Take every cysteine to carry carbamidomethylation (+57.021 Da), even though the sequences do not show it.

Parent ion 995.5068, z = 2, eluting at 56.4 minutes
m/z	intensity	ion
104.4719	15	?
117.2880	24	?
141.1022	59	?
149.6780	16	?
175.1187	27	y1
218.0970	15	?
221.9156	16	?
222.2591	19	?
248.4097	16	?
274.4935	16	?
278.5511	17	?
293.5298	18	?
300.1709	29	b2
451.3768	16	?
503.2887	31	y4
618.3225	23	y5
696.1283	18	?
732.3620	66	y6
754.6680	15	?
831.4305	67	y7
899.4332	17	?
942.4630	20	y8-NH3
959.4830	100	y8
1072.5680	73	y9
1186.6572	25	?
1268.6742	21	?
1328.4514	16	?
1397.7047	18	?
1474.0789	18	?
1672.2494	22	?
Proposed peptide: IWTQEM(ox)LLQVNDQSLR, 0.99
Molecular formula: C86H140N24O28S; Explained intensity: 51%; Bond coverage: 8 of 15; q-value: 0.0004; Order not shown by the fragments: I1-W2, T3-L7, Q13-L15

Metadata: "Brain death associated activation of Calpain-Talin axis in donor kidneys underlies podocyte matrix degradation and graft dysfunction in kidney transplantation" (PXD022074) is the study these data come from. Species of origin: Homo sapiens. Recorded for this sample: run type: fraction series; material: kidney cortex biopsy, pooled; fraction: gel slice 09. The peptides come from proteins digested with trypsin. Analysis was carried out on Q Exactive HF.